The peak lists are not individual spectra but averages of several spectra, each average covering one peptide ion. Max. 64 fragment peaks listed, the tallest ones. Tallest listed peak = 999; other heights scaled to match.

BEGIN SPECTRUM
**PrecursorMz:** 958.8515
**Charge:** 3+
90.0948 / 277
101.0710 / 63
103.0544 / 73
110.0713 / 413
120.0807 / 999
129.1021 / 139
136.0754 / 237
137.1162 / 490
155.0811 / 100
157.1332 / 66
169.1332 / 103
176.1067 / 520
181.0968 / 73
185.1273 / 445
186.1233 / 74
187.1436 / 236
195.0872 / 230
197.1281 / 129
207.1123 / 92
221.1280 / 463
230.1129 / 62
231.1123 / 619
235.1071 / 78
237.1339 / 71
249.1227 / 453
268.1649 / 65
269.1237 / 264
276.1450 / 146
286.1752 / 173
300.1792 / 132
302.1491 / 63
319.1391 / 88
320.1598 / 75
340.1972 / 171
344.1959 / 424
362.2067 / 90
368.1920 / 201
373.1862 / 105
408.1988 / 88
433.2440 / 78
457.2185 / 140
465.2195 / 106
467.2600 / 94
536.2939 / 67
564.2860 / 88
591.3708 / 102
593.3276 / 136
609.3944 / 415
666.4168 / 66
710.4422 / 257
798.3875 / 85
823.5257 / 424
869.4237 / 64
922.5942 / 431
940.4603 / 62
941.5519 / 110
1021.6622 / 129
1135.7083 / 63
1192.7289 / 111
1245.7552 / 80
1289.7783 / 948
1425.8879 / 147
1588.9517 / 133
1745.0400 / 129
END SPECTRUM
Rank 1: FTIAASFGNVHGVYK(+0.98)PGN(+0.98)VVLTPTILR(+0.98) (less likely, 35%) or FTIAASFGN(+0.98)VHGVYK(+0.98)PGNVVLTPTILR(+0.98) (less likely, 25%)
These differ only in where the modification sits.
Fragment matches, taking the likeliest candidate:
110.0713  imm. H
120.0807  imm. F
136.0754  imm. Y
176.1067  y1
221.1280  a2
230.1129  internal AAS
231.1123  b2-H2O
249.1227  b2
268.1649  internal TIA-H2O
286.1752  internal TIA
319.1391  internal FGN
320.1598  internal GVY
344.1959  b3-H2O
362.2067  b3
408.1988  internal GNVH
433.2440  b4
457.2185  internal HGVY
564.2860  b11-H2O^2

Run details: The material is from Escherichia coli. Spectra were acquired by HCD fragmentation.